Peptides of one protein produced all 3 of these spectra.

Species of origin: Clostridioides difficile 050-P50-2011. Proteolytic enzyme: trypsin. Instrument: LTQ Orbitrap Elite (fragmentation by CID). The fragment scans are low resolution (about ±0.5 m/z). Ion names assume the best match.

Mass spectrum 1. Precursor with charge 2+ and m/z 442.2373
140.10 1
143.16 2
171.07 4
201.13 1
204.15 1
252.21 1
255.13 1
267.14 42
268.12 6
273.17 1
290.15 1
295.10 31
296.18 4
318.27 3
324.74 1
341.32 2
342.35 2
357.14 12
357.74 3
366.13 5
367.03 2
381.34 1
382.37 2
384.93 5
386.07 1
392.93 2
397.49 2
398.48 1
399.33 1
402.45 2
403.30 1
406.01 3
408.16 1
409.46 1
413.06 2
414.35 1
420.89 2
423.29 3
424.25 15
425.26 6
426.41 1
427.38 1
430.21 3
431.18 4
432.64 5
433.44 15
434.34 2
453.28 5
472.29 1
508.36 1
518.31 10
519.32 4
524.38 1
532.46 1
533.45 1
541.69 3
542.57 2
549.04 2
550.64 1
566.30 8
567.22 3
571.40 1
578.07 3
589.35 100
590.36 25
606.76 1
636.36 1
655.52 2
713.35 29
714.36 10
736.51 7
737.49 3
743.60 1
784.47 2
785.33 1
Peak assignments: 431.18 -> y4, 518.31 -> y5 +S, 589.35 -> y6 +A, 736.51 -> y7 +F, 295.10 -> b2 +FF, 366.13 -> b3 +A, 453.28 -> b4 +S, 267.14 -> a2, 433.44 -> parent-H2O^2+, 367.03 -> b3 13C, 519.32 -> y5 13C, 590.36 -> y6 13C
What it could be: {"FFASNIGK": 0.99}

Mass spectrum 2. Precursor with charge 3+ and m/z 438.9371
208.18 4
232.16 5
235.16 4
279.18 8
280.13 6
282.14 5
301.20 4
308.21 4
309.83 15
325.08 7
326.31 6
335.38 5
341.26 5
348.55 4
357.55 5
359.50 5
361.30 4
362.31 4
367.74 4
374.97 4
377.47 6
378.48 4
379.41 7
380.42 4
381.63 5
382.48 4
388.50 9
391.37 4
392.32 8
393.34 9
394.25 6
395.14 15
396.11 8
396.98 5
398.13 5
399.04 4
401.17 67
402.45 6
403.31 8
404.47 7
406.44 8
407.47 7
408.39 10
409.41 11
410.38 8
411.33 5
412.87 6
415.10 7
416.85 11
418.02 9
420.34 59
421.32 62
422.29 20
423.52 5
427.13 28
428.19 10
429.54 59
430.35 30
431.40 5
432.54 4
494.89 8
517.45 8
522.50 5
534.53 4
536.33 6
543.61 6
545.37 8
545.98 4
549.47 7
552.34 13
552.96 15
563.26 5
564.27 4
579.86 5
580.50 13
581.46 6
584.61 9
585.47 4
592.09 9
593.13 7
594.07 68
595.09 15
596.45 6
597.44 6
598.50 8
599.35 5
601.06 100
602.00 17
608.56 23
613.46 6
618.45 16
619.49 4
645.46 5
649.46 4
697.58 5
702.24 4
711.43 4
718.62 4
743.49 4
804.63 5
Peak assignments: 388.50 -> y3 +IKK, 618.45 -> y5 +TE, 309.83 -> y5^2+, 545.37 -> y10^2+, 594.07 -> y11^2+ +P, 598.50 -> b6, 619.49 -> y5 13C
What it could be: {"KPATISVTEIKK": 0.99}

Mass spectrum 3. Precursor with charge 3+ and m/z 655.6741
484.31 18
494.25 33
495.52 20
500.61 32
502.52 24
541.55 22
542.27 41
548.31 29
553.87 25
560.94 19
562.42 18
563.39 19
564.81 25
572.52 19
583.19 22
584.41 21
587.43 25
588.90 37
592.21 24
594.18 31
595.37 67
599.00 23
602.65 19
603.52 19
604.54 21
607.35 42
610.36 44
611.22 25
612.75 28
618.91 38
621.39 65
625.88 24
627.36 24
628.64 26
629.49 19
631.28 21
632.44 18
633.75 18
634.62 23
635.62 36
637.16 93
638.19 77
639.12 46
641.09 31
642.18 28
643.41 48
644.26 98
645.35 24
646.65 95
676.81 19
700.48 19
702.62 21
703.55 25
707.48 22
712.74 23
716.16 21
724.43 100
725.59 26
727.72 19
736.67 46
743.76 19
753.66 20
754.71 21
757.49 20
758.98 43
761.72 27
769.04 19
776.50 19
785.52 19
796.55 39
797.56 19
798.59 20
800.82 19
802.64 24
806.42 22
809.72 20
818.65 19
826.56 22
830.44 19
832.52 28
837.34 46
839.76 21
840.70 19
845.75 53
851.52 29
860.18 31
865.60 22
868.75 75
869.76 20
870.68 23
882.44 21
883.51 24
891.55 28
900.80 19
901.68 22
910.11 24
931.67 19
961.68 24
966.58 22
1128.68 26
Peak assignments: 494.25 -> y4, 595.37 -> y5 +T, 724.43 -> y6 +E, 837.34 -> y7 +L, 966.58 -> y8 +E, 548.31 -> y9^2+ +E, 757.49 -> b7, 500.61 -> b9^2+ +IE, 1128.68 -> b10 +E, 564.81 -> b10^2+, 621.39 -> b11^2+ +L, 736.67 -> b13^2+ +ET, 845.75 -> b15^2+ +FA, 910.11 -> b16^2+ +E, 725.59 -> y6 13C
What it could be: {"ALKEVESIEELETFAEK": 0.99}

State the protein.
ATP-dependent helicase/nuclease subunit A (addA, Q18AN9).

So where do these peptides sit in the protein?
ALKEVESIEELETFAEK (235-251), KPATISVTEIKK (1050-1061), FFASNIGK (1152-1159).

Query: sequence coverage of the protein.
3% coverage, from 37 of 1275 residues.